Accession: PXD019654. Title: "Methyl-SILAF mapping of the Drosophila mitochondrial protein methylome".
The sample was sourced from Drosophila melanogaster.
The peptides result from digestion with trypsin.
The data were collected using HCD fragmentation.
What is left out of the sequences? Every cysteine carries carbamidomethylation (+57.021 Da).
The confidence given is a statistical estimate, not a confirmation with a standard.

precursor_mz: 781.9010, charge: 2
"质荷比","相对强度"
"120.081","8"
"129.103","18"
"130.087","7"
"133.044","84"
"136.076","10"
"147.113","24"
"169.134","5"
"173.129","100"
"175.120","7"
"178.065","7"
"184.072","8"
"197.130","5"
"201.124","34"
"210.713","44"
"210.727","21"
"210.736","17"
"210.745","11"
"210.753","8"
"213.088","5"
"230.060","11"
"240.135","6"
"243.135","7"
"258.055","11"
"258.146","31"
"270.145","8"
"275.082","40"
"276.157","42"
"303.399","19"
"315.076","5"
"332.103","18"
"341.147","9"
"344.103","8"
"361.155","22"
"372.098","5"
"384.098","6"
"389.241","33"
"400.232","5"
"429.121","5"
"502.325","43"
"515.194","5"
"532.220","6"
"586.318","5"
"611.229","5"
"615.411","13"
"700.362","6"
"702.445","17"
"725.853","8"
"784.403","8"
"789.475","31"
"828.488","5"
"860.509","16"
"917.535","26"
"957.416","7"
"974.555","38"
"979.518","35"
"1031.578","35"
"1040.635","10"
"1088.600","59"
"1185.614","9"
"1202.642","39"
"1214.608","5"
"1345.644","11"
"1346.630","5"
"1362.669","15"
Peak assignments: 173.13 is a_2, 133.04 is Imm-C(cam), 1088.60 is y_12, 502.33 is y_4, 276.16 is y_2, 275.08 is CN internal, 1202.64 is y_13, 974.56 is y_10, 1031.58 is y_11, 201.12 is b_2, 389.24 is y_3, 789.48 is y_7, 258.15 is y_2-H2O, 917.54 is y_9, 147.11 is y_1, 361.16 is b_3, 332.10 is CNG internal, 129.10 is y_1-H2O, 702.45 is y_6, 860.51 is y_8, 1362.67 is y_14, 615.41 is y_5, 1345.64 is y_14-NH3, 1185.61 is y_13-NH3, 130.09 is y_1-NH3, 243.14 is IE internal, 532.22 is b_5, 515.19 is b_5-NH3
Match: SICNGGGGASSILIEK (near certain)
PTMs: only the fixed ones | Elemental formula: C64H111N19O24S | Precursor mass error: +6.7 ppm | Matched intensity: 70% | Backbone bonds with an ion: 14 of 15 | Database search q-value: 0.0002 | Neutral mass: 1561.787 Da | Peptide ends: one end was not made by the enzyme | Residues the ladder does not order: S1-I2